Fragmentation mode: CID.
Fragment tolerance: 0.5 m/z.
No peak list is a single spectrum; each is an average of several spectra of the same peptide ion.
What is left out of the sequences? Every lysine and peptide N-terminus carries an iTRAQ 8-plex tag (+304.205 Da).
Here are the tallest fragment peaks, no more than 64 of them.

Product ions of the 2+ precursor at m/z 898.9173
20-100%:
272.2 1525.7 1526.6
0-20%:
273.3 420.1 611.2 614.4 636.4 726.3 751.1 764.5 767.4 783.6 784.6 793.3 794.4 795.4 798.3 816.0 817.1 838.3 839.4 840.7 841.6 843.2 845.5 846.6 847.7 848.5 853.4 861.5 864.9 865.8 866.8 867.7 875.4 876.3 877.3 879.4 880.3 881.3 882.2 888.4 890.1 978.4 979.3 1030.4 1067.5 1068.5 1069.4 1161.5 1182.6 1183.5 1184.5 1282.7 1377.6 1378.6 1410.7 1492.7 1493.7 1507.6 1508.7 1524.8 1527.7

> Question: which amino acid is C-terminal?
Arginine (R)

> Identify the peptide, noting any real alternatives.
DSEMATEDVQDPR
Assignment confidence: 99%
Also possible: none in contention

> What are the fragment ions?
272.2 y2 | 614.4 y5 | 1030.4 y9 | 1161.5 y10 | 1377.6 y12 | 420.1 b1 | 636.4 b3 | 767.4 b4 | 838.3 b5 | 1068.5 b7 | 1183.5 b8 | 1282.7 b9 | 1410.7 b10 | 1525.7 b11 | 1507.6 b11-H2O | 890.1 prec-H2O^2 | 839.4 b5 iso1 | 1069.4 b7 iso1 | 1184.5 b8 iso1 | 1378.6 y12 iso1 | 1526.6 b11 iso1

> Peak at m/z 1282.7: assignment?
m/z 1282.7 is b9: the first 9 residues (DSEMATEDV), charge 1+.

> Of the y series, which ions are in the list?
y2, y5, y9, y10 and y12.